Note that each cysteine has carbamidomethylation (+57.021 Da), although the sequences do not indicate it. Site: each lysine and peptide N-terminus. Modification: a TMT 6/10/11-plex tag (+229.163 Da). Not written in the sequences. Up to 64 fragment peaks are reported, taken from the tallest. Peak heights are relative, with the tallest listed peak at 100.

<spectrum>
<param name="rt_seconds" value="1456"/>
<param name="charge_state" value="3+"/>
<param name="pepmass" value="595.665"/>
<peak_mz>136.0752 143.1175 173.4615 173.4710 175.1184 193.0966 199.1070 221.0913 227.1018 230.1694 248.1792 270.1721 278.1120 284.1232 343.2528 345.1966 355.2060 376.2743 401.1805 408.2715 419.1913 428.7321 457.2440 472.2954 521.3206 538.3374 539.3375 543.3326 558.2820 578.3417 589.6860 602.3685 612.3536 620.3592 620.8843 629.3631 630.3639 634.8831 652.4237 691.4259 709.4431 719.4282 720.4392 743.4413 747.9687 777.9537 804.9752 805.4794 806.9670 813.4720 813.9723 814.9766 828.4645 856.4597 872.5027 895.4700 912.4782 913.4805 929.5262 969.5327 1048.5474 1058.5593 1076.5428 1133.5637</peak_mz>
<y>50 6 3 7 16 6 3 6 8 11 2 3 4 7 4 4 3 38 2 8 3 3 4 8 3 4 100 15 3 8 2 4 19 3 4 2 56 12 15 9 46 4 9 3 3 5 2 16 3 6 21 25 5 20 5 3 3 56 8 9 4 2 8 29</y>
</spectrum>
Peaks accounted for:
mz,ion
376.27,y_1 +K
539.34,y_2 +Y
270.17,y_2(2+)
652.42,y_3 +L
709.44,y_4 +G
872.50,y_5 +Y
929.53,y_6 +G
1058.56,y_7 +E
343.25,b_1 +L
472.30,b_2 +E
543.33,b_3 +A
630.36,b_4 +S
856.46,b_6 +PE
913.48,b_7 +G
1076.54,b_8 +Y
1133.56,b_9 +G
612.35,b_4-H2O
895.47,b_7-H2O
602.37,a_4
828.46,a_6
1048.55,a_8
193.10,GY-CO internal
199.11,PE-CO internal
221.09,GY internal
227.10,PE internal
278.11,GYG internal
284.12,PEG internal
136.08,imm(Y)
230.17,intact tag
Top hit: LEASPEGYGLYK
Confidence: firm, 99%
Mods: only the fixed ones
Formula: C77[13C]8H131N15[15N]2O24
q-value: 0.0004
Protein match: N-acetyltransferase-like protein (CTHT_0055410, G0SC02)
Taxon: Chaetomium thermophilum
Precursor neutral mass: 1783.973 Da

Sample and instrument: Sample: Thermochaetoides thermophila. The sample: strain: CGMCC 3.17990; material: mycelium; medium: CCM medium; time: 3 days growth; temperature: 30, 50 and 55 °C mixed in one TMT set; fraction: 2. Proteins were cut into peptides with trypsin. Note that the data were acquired on Q Exactive Plus with HCD fragmentation.